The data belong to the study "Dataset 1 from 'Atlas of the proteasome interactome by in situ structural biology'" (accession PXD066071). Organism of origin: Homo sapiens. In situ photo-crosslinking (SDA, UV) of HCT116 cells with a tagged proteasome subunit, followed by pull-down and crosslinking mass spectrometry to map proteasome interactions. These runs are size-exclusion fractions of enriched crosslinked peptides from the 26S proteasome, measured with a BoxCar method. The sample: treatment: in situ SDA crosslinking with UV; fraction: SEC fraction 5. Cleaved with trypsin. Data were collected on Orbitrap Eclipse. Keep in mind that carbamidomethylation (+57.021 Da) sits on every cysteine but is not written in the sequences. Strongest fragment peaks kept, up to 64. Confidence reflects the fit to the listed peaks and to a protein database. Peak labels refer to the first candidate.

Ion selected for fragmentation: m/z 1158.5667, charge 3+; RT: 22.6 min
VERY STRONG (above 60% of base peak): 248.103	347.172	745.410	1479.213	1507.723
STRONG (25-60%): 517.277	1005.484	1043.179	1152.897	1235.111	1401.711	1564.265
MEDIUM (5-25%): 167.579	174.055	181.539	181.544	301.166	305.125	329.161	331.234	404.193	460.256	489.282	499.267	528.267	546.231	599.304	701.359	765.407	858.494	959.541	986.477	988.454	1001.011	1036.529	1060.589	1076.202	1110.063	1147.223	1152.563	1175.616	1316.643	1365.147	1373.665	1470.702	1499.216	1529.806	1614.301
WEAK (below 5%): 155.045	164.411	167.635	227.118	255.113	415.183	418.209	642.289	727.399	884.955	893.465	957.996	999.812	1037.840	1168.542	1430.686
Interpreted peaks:
ion	m/z
b2+	248.10
b3-H2O+	329.16
y3+	331.23
b3+	347.17
internal-PSTE	415.18
b4+	460.26
a5+	489.28
b5-H2O+	499.27
b5+	517.28
internal-PSTEL	528.27
internal-PSTELA	599.30
y13++	701.36
y7-H2O+	727.40
y7+	745.41
y14++	765.41
y8+	858.49
y16-NH3++	884.96
y16++	893.47
y9+	959.54
b9-NH3+	988.45
y18++	1001.01
b9+	1005.48
y19++	1036.53
y28+++	1043.18
y10+	1060.59
y29+++	1076.20
y20++	1110.06
parent-H2O+++	1152.56
parent-NH3+++	1152.90
b10+	1168.54
y11+	1175.62
y22++	1235.11
y23++	1316.64
b24++	1365.15
y24++	1373.67
y13+	1401.71
y25++	1430.69
y26-NH3++	1470.70
y26++	1479.21
b27++	1507.72
y14+	1529.81
y28++	1564.27
Proposed peptide: GW(+3.99)VLGPNNYYSFASQQQKPEDTTIPSTELAK
How sure: good
Alternative assignments: none
Calculated monoisotopic mass: 3472.6787 Da; Backbone bonds with an ion: 22 of 30; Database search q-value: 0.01; Taxon: Homo sapiens; Stretches of unproven order: G1-W2, S14-Q15, P19-E20, P25-T27, L29-K31